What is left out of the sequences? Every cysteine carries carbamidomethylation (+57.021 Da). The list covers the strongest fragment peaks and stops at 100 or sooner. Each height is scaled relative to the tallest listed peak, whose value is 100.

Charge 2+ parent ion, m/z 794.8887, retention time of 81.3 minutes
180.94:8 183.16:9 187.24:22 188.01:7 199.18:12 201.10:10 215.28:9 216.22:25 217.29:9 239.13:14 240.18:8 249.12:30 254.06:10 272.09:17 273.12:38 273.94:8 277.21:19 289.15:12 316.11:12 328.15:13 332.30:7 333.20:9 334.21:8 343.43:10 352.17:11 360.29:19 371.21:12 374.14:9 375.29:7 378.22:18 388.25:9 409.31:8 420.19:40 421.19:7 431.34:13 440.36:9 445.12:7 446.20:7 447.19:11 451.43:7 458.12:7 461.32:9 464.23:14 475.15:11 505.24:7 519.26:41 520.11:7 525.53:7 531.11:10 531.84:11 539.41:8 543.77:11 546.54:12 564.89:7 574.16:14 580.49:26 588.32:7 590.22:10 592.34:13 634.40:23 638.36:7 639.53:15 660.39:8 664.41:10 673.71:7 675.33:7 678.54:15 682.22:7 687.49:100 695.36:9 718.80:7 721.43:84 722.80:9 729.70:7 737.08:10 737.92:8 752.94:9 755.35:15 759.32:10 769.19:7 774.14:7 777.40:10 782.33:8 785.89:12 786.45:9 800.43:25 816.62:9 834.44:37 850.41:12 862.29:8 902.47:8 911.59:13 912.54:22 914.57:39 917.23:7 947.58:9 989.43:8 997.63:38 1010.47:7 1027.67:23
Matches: {"LYTVDYLSN[+0.9840]MVGGR": 0.98}
Modifications: deamidation on N9 | Formula: C70H109N17O23S | Calculated mass: 1587.7603 Da | Explained intensity: 28% | Bonds covered: 9 of 13 | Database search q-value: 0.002 | Source protein: Bleomycin hydrolase (Blmh, Q8R016) | Location: 283-296 | Organism: Mus musculus
Identified fragments:
ion	m/z
y7	721.43
y5	519.26
y9	997.63
y8	834.44
a2	249.12
y6	634.40
b3-H2O	360.29
b2	277.21
b3	378.22
b6	755.35
b5	592.34
y3	289.15
precursor-H2O 2+	785.89
y4-NH3	371.21
b7-H2O	850.41
y4	388.25
y5 M+1	520.11

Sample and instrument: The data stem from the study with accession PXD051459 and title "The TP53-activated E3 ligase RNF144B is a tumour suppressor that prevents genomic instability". Origin (species): Mus musculus. Recorded for this sample: material: oncogene-expressing (E1A, HRas G12V) mouse embryonic fibroblasts; genotype: Rnf144b knockdown (shRNA); medium: DMEM with 10% FBS. Enzyme: trypsin. Spectra were recorded on Orbitrap Eclipse using HCD fragmentation. Expect fragment mass errors of up to 0.5 m/z.